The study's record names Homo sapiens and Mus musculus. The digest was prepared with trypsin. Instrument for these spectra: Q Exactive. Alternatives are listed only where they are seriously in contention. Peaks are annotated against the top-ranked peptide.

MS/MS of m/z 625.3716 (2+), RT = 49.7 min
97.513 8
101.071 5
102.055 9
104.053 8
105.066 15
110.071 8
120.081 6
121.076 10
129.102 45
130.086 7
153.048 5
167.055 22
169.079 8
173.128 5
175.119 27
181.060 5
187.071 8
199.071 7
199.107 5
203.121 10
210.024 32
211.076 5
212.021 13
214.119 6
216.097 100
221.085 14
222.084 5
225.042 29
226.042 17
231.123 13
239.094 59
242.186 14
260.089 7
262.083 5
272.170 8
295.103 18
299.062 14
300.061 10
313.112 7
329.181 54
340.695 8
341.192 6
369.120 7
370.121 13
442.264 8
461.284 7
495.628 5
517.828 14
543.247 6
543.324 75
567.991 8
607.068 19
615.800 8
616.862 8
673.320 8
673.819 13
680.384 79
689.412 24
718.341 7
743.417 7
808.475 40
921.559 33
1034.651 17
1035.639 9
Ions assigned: 101.07 -> imm. Q, 110.07 -> imm. H, 175.12 -> y1, 199.07 -> b2-NH3, 216.10 -> b2, 242.19 -> internal LK, 272.17 -> y5²⁺, 329.18 -> b3, 340.70 -> y6²⁺, 442.26 -> b4, 461.28 -> y8²⁺, 517.83 -> y9²⁺, 543.32 -> y5, 616.86 -> precursor-NH3²⁺, 680.38 -> y6, 689.41 -> b6-H2O, 808.48 -> y7, 921.56 -> y8, 1034.65 -> y9
Leading candidate: SQILKHPSLAR
Certainty: 0.99
Mods: none
Error: -1.3 ppm
Residues the ladder does not order: S1-Q2, P7-A10